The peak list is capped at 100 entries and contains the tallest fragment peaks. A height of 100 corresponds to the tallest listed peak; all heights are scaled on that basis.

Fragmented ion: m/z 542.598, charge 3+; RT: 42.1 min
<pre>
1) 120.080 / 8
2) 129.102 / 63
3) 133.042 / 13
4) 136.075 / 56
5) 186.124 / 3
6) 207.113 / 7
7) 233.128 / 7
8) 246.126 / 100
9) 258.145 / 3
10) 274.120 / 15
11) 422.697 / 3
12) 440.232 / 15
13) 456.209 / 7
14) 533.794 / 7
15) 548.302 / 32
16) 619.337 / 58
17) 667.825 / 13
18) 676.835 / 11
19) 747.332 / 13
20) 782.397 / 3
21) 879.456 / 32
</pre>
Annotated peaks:
  548.30 y5
  619.34 y6
  782.40 y7
  879.46 y8
  440.23 y8^2
  676.84 y12^2
  274.12 b2
  747.33 b6
  422.70 b7^2
  129.10 y1-H2O
  258.15 y2-H2O
  667.83 y12-H2O^2
  133.04 a1
  246.13 a2
  186.12 GK internal
  136.08 Imm-Y
Peptide: C[+57.0215]LETKDPYASGKEK (confidence 90%)
Modified residues: carbamidomethylation on C1
Formula: C69H112N18O25S
Theoretical neutral mass: 1624.7767 Da
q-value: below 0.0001
Protein's organism: Pseudomonas putida

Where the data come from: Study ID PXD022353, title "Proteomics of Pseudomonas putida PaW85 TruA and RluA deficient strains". The sample was sourced from Pseudomonas putida KT2440. The peptides result from digestion with trypsin. Instrument = LTQ Orbitrap XL.